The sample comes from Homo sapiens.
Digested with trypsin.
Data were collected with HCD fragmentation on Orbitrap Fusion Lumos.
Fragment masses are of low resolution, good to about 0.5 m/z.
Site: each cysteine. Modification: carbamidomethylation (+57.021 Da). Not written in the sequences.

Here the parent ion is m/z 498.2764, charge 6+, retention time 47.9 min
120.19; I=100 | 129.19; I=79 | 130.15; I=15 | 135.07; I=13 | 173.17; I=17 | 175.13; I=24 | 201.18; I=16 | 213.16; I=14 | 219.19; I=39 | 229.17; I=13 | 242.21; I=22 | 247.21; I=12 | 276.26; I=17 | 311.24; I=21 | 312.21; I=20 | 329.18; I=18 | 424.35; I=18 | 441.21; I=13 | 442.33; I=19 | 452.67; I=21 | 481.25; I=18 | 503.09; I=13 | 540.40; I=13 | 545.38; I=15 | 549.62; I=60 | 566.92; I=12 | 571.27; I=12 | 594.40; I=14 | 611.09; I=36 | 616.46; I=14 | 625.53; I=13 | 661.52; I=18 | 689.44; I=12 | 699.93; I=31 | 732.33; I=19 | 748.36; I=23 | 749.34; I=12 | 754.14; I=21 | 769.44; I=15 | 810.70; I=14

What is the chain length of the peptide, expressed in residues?
Residue count: 26.

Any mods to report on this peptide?
No, none.

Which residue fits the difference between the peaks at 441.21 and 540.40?
A residue mass of 99.07, that of valine (V), matches the observed gap of 99.19.

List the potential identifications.
LQSLFDSPDFSKITGKPIKLTQVEHR
Assignment confidence: high, 99%

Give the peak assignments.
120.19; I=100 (Imm-F) | 129.19; I=79 (n/a) | 130.15; I=15 (n/a) | 135.07; I=13 (n/a) | 173.17; I=17 (n/a) | 175.13; I=24 (y1) | 201.18; I=16 (n/a) | 213.16; I=14 (n/a) | 219.19; I=39 (n/a) | 229.17; I=13 (n/a) | 242.21; I=22 (b2) | 247.21; I=12 (n/a) | 276.26; I=17 (n/a) | 311.24; I=21 (b3-18) | 312.21; I=20 (n/a) | 329.18; I=18 (b3) | 424.35; I=18 (n/a) | 441.21; I=13 (y3) | 442.33; I=19 (b4) | 452.67; I=21 (n/a) | 481.25; I=18 (n/a) | 503.09; I=13 (n/a) | 540.40; I=13 (y4) | 545.38; I=15 (n/a) | 549.62; I=60 (n/a) | 566.92; I=12 (n/a) | 571.27; I=12 (b5-18) | 594.40; I=14 (n/a) | 611.09; I=36 (y10^2) | 616.46; I=14 (n/a) | 625.53; I=13 (n/a) | 661.52; I=18 (n/a) | 689.44; I=12 (n/a) | 699.93; I=31 (y18^3) | 732.33; I=19 (n/a) | 748.36; I=23 (n/a) | 749.34; I=12 (n/a) | 754.14; I=21 (y13^2) | 769.44; I=15 (y6) | 810.70; I=14 (y14^2)

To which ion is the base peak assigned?
The signal at m/z 120.19 is annotated Imm-F: the immonium ion of phenylalanine.

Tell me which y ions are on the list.
y1, y3, y4, y6, y10, y13, y14 and y18.